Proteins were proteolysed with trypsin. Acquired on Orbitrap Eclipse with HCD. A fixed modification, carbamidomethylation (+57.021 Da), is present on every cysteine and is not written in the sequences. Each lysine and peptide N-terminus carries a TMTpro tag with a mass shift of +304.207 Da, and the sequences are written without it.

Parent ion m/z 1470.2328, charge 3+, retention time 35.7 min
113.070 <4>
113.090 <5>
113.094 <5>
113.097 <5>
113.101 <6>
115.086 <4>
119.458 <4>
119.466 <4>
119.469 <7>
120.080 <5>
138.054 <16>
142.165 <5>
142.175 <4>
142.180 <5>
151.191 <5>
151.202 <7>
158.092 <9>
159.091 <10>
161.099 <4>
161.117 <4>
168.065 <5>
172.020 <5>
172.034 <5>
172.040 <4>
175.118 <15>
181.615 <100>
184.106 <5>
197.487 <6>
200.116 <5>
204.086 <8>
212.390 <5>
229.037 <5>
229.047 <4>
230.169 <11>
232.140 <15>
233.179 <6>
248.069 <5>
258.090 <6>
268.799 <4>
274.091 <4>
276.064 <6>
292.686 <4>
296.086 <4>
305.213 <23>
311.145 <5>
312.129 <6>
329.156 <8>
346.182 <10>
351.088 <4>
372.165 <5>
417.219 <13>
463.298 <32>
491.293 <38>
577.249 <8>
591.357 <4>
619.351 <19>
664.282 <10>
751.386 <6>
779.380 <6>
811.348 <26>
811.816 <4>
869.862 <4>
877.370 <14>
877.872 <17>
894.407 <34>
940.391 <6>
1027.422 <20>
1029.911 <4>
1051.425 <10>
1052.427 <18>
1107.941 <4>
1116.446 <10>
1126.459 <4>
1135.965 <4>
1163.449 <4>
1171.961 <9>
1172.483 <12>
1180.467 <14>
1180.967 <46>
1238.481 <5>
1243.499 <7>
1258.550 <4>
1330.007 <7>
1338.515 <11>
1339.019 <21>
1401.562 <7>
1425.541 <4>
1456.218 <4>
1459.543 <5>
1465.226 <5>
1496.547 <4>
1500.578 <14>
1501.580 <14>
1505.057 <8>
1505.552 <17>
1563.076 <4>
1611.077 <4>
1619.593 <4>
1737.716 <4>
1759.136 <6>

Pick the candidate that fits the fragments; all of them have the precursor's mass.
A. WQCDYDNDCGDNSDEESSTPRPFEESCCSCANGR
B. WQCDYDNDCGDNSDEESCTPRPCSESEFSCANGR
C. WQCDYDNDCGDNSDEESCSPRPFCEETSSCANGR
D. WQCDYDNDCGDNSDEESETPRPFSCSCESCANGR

Chosen: B (WQCDYDNDCGDNSDEESCTPRPCSESEFSCANGR).

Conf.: 99%
Peak labels:
| m/z | ion |
|---|---|
| 491.29 | b_1 |
| 894.41 | b_4 |
| 463.30 | a_1 |
| 811.35 | y_7 |
| 305.21 | intact tag |
| 1339.02 | y_23^2+ isotope |
| 1027.42 | y_9 |
| 619.35 | b_2 |
| 877.87 | y_15^2+ isotope |
| 175.12 | y_1 |
| 232.14 | y_2 |
| 1501.58 | y_13 isotope |
| 1180.47 | y_20^2+ |
| 1500.58 | y_13 |
| 877.37 | y_15^2+ |
| 417.22 | y_4 |
| 1338.52 | y_23^2+ |
| 159.09 | imm. W |
| 664.28 | y_6 |
| 1051.43 | y_18^2+ |
| 346.18 | y_3 |
| 158.09 | y_1-NH3 |
| 1171.96 | y_20-NH3^2+ |
| 329.16 | y_3-NH3 |
| 577.25 | y_5 |
| 1401.56 | b_8 |
| 1243.50 | y_11 |
| 1330.01 | y_23-NH3^2+ |
| 779.38 | b_3 |
| 258.09 | PC internal |
| 276.06 | CD internal |
| 751.39 | a_3 |
| 940.39 | y_8 |
| 248.07 | SC internal |
| 120.08 | imm. F |
| 591.36 | a_2 |